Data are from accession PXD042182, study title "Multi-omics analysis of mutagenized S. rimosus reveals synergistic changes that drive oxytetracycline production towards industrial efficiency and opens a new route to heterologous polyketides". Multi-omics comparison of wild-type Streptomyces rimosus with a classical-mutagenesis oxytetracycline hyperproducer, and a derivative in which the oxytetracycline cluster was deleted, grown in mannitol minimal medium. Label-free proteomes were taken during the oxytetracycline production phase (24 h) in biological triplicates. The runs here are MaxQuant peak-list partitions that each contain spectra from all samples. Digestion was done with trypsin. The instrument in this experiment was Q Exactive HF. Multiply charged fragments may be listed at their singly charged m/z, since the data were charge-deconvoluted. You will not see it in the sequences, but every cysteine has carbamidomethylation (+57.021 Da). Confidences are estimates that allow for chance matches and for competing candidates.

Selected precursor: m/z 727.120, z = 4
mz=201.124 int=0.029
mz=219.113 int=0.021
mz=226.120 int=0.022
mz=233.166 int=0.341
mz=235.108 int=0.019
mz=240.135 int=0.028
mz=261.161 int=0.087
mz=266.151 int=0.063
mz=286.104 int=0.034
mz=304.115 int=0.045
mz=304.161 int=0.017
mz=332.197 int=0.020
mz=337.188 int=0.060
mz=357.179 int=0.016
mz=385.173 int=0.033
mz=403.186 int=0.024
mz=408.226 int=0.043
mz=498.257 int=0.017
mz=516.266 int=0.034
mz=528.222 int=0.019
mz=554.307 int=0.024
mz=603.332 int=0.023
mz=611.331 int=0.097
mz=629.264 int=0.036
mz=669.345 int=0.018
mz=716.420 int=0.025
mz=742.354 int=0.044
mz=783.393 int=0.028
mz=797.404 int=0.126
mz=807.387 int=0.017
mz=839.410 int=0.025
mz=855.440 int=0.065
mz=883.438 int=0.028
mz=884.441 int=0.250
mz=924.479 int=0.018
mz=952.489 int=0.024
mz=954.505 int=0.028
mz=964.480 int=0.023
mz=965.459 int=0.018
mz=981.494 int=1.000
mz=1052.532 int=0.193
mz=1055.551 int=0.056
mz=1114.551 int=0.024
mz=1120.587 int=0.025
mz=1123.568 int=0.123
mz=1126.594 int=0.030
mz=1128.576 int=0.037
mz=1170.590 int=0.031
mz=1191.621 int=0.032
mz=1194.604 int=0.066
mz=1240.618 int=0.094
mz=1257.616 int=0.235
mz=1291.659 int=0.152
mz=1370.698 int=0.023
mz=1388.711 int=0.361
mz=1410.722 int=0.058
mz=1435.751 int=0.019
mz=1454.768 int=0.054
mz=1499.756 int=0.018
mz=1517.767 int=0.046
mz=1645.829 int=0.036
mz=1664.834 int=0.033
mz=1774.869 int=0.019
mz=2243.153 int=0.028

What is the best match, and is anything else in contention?
FLSDTVLLTGHGFEPPAAAPSWGHLER, high

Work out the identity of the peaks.
internal LS (201.124) | a_2 (233.166) | internal PAA (240.135) | b_2 (261.161) | internal PPA (266.151) | internal SDT-H2O (286.104) | internal SDT (304.115) | y_2 (304.161) | internal PPAA (337.188) | internal SDTV (403.186) | internal PPAAA (408.226) | y_4 (554.307) | y_5 (611.331) | y_6 (797.404) | y_7 (884.441) | y_8 (981.494) | y_9 (1052.532) | y_10 (1123.568) | y_11 (1194.604) | y_12 (1291.659) | b_14-H2O (1499.756) | b_14 (1517.767) | y_15 (1664.834) | y_21 (2243.153)